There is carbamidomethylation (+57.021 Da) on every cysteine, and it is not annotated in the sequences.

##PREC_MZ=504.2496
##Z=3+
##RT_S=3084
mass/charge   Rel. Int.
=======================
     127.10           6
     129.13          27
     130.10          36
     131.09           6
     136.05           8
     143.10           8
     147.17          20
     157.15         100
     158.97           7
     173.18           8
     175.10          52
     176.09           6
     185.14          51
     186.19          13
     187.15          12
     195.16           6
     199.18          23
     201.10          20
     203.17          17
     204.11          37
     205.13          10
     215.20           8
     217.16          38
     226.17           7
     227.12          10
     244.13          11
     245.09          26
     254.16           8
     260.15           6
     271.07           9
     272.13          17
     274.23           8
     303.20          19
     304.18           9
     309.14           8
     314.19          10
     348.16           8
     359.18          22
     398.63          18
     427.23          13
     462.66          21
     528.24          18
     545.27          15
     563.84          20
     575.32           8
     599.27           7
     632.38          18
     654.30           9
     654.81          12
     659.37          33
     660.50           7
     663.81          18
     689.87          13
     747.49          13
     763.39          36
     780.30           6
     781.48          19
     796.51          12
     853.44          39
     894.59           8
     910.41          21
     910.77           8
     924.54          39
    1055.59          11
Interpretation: ALEAAMAGHNADALR (confidence 99%)
Chemical formula: C62H103N21O21S
Theoretical neutral mass: 1509.7358 Da
Error: -5.8 ppm
Share of listed intensity explained: 45%
Bonds covered: 11 of 14
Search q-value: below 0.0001
Species: Prymnesium parvum
Residues the ladder does not order: A1-L2, A11-D12, A13-L14
Annotation:
- a(2) or y(1)-H2O, 157.15
- y(1), 175.10
- b(2), 185.14
- y(9)³⁺, 309.14
- b(3), 314.19
- y(3), 359.18
- y(7)²⁺, 398.63
- y(9)²⁺, 462.66
- y(10)²⁺ or y(5)-NH3, 528.24
- y(5), 545.27
- y(11)²⁺, 563.84
- y(12)²⁺, 599.27
- y(13)-H2O²⁺, 654.81
- y(6), 659.37
- y(6) isotope, 660.50
- y(13)²⁺, 663.81
- y(7), 796.51
- y(8), 853.44
- y(9), 924.54
- y(10), 1055.59

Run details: The analysed material came from Prymnesium parvum. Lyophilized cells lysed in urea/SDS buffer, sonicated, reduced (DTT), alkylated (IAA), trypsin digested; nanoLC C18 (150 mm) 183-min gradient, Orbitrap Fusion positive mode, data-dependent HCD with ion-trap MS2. The sample: strain: 12B1; material: lyophilized cell pellet; extract: tryptic peptides (urea/SDS lysate). Digest: trypsin. MS2 spectra: HCD, acquired on Orbitrap Fusion. Low-resolution MS/MS; allow 0.5 m/z on fragment masses.